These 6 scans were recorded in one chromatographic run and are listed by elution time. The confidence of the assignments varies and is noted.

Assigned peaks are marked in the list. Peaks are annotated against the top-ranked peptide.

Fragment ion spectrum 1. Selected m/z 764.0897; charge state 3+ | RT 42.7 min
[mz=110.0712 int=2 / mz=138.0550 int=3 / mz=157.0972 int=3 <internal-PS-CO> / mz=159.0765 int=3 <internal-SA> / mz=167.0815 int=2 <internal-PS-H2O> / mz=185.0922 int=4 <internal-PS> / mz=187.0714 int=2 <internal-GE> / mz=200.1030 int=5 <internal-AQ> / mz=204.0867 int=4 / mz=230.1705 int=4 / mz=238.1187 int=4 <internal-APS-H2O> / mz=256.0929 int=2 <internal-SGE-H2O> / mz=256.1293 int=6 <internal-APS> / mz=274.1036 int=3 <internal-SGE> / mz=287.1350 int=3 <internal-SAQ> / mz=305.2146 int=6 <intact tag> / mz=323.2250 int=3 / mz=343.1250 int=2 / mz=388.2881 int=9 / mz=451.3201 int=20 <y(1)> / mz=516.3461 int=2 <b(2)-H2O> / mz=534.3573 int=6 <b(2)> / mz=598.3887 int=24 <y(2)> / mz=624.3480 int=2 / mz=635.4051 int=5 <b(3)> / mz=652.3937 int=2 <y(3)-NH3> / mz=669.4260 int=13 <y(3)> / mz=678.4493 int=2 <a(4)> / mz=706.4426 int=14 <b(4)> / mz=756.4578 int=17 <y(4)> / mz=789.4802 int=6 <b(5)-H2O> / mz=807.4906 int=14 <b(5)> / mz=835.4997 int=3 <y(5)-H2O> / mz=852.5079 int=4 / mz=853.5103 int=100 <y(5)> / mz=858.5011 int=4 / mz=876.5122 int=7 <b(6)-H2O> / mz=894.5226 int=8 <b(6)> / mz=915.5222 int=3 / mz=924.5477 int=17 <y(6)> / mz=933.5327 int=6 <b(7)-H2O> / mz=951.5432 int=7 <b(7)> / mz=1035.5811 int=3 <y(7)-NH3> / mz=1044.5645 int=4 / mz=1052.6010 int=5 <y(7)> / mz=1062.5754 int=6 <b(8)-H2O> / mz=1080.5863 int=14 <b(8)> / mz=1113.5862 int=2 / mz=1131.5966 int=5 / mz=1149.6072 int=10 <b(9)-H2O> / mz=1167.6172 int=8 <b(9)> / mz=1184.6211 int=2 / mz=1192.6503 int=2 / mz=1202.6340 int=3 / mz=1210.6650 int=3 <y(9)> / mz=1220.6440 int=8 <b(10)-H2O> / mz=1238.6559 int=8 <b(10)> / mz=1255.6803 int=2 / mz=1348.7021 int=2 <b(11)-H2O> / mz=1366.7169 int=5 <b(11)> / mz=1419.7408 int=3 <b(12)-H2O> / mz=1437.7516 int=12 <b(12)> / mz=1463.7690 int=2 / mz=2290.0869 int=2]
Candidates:
* K(tmtpro)TTATSGESAQAPSAFK(tmtpro) (0.98)
From protein: Microtubule-associated protein 2 (Map2, P15146)

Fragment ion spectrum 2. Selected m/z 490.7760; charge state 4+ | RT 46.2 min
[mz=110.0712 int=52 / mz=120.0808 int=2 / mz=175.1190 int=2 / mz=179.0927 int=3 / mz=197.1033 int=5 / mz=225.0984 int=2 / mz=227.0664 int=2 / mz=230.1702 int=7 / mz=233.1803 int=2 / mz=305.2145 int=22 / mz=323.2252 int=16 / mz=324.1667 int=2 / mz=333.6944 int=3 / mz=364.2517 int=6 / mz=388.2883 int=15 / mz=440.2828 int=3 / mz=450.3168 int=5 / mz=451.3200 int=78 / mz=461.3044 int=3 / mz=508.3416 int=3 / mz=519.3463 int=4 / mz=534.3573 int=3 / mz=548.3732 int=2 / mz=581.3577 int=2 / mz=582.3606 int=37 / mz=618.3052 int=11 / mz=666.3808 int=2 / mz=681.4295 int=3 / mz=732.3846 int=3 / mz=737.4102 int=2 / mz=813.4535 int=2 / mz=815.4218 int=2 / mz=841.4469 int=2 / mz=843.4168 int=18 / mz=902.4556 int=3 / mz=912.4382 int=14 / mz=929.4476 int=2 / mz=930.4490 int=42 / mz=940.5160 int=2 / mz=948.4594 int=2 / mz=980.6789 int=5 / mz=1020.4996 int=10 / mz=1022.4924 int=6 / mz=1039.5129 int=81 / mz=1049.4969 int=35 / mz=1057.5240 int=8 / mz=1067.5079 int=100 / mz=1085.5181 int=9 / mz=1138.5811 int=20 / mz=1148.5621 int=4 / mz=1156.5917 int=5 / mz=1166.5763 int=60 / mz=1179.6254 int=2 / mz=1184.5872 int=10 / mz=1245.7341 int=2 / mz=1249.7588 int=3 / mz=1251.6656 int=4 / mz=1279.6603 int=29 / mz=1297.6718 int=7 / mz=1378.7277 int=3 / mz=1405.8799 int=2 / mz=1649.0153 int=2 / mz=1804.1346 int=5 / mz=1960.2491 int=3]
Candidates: no confident match

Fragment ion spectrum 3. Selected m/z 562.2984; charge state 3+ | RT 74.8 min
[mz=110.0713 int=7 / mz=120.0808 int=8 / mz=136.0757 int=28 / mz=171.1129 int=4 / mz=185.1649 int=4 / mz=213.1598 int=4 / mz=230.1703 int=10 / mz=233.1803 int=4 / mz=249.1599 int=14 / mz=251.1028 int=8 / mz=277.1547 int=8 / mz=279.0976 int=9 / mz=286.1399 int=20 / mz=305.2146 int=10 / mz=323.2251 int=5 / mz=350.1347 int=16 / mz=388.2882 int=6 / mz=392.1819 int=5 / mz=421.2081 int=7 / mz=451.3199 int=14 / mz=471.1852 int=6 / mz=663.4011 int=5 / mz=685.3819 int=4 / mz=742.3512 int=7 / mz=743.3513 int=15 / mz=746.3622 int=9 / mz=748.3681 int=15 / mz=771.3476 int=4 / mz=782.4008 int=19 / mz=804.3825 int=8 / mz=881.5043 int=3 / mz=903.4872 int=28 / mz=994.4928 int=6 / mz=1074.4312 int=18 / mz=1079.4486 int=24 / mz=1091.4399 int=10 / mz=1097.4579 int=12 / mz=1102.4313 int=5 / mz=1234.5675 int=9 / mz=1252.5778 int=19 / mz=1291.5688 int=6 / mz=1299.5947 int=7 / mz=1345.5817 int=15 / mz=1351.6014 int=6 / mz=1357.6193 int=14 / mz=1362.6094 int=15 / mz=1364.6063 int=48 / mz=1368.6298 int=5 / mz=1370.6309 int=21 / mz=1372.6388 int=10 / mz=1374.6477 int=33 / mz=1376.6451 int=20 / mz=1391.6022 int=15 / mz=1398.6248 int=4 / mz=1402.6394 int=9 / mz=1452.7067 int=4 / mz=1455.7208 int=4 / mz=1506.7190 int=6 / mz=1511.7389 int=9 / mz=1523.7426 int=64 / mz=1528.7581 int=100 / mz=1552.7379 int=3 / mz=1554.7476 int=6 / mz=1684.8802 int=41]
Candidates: unknown

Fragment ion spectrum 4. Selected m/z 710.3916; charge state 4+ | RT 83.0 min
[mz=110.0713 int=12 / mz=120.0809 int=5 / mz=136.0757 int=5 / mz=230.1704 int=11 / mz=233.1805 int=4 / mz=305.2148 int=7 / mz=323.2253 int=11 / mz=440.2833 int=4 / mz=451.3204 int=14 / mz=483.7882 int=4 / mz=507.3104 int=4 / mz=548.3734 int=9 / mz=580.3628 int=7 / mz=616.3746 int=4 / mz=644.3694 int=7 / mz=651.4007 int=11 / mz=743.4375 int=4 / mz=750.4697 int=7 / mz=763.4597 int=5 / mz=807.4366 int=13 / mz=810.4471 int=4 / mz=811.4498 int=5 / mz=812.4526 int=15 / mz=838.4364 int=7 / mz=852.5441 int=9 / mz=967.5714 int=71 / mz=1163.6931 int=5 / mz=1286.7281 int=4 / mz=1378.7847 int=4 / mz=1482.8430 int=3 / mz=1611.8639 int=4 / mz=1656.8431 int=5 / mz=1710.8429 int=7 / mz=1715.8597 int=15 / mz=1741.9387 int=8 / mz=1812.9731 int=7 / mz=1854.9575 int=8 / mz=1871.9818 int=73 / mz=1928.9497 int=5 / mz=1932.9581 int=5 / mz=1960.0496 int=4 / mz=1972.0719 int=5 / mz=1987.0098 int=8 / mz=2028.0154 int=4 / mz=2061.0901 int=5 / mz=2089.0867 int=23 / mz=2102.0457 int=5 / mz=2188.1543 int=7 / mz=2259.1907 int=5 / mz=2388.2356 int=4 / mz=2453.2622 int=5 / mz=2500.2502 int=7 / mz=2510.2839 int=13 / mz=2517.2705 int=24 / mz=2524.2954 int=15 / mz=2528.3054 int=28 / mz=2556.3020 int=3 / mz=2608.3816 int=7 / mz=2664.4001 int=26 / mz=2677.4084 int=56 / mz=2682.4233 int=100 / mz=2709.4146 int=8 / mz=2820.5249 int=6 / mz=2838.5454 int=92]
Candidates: unidentified

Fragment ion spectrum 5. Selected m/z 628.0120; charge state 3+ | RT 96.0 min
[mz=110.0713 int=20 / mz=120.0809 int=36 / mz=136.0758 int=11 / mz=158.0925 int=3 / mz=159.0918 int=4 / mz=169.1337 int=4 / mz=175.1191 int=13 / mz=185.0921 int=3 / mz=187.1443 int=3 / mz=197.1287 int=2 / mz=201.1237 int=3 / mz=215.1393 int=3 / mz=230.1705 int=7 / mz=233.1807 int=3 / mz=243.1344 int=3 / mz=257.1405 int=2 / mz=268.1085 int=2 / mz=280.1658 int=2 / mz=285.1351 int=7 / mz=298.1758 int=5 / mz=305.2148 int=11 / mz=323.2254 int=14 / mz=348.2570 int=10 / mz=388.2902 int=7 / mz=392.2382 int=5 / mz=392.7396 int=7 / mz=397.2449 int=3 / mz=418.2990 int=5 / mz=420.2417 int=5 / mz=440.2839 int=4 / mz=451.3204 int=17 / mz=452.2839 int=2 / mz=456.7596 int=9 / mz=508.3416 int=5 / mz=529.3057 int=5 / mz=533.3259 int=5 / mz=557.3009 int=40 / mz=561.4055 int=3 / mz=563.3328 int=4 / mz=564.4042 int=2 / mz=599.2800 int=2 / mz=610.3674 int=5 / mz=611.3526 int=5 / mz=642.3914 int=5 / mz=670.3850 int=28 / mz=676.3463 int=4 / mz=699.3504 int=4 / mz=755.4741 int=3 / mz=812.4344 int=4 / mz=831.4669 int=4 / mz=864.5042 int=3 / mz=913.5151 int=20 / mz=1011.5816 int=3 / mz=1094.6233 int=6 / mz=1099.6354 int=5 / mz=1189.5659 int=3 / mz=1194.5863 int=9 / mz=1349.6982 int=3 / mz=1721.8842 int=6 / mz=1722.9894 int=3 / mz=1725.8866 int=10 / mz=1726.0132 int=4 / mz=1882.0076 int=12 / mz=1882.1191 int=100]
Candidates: none found

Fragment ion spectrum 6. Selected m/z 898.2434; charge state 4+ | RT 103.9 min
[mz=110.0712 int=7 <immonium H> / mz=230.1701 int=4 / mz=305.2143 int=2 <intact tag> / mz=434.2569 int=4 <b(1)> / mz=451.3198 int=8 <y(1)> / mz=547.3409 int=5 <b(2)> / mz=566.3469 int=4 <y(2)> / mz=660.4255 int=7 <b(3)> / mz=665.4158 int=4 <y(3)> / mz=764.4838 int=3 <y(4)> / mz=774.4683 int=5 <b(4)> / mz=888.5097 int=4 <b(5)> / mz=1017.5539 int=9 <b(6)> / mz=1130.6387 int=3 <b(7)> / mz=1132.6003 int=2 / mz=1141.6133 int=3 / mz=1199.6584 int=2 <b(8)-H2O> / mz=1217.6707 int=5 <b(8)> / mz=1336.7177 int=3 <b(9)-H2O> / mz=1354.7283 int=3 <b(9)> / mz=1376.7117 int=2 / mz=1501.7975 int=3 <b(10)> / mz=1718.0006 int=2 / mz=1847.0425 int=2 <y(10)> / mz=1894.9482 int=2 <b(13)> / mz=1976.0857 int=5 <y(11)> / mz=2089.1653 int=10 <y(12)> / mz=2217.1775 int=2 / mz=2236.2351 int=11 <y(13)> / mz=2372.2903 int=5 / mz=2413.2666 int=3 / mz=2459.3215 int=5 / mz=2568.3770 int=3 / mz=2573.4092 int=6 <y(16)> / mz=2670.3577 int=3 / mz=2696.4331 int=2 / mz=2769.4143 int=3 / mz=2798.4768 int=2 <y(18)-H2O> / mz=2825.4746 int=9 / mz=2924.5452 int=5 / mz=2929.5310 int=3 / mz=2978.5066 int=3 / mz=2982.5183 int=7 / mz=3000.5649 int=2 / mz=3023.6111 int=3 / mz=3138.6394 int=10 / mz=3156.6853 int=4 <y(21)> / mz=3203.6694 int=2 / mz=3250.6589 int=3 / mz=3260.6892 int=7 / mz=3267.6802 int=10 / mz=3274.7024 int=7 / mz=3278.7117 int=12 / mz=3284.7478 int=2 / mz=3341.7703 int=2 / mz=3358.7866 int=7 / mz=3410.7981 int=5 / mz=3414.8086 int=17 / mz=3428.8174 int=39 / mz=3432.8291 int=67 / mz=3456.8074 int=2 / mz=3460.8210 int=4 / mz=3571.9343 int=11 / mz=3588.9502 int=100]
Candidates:
* (tmtpro)-ELINNELSHFLEEIK(tmtpro)EQEVVDK(tmtpro) + a sodium ion in place of a proton (+21.982 Da) (site open) (0.90)
From protein: Protein S100-B (S100b, P04631)

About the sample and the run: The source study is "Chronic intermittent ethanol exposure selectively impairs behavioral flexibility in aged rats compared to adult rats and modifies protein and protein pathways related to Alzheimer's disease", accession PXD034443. Material from Rattus norvegicus was analysed. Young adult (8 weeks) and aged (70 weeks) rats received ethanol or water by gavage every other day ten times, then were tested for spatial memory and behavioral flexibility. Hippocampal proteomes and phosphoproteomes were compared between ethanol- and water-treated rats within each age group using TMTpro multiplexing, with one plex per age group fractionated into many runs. Experimental condition: material: hippocampus; time: young adult (8 weeks old at start); tmt mix: ethanol gavage and water gavage rats; fraction: 2. enzyme=trypsin. The instrument in this experiment was Q Exactive HF.